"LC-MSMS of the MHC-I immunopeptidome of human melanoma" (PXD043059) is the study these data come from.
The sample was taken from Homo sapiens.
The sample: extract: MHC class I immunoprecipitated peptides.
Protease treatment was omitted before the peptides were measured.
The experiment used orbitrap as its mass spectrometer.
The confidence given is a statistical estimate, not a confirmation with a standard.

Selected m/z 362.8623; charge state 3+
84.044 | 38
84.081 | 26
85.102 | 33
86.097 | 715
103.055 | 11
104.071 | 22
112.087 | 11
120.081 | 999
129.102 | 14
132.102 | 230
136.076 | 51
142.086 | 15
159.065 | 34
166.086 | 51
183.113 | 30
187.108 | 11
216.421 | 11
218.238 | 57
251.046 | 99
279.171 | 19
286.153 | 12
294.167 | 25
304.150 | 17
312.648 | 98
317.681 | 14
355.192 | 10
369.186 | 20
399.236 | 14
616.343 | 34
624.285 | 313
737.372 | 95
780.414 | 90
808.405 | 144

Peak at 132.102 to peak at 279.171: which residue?
The peaks are 147.069 apart, matching phenylalanine (F) with residue mass 147.068.

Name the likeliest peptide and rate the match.
RHSQDLAFL
Confidence: very high, 98%

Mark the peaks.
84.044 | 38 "imm Q-NH3"
84.081 | 26 "?"
85.102 | 33 "?"
86.097 | 715 "imm L/I"
103.055 | 11 "?"
104.071 | 22 "?"
112.087 | 11 "imm R-NH3"
120.081 | 999 "imm F"
129.102 | 14 "?"
132.102 | 230 "y1"
136.076 | 51 "?"
142.086 | 15 "?"
159.065 | 34 "?"
166.086 | 51 "?"
183.113 | 30 "?"
187.108 | 11 "?"
216.421 | 11 "?"
218.238 | 57 "?"
251.046 | 99 "?"
279.171 | 19 "y2"
286.153 | 12 "?"
294.167 | 25 "b2"
304.150 | 17 "?"
312.648 | 98 "b5^2"
317.681 | 14 "?"
355.192 | 10 "?"
369.186 | 20 "b6^2"
399.236 | 14 "?"
616.343 | 34 "?"
624.285 | 313 "b5"
737.372 | 95 "b6"
780.414 | 90 "a7"
808.405 | 144 "b7"

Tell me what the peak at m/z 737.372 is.
The peak at m/z 737.372 is b6: the first 6 residues (RHSQDL), charge 1+.

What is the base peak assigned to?
m/z 120.081 represents imm F, namely the immonium ion of phenylalanine.

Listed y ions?
y1 and y2.

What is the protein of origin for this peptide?
Fatty acid synthase (FASN, P49327), residues 443 to 451.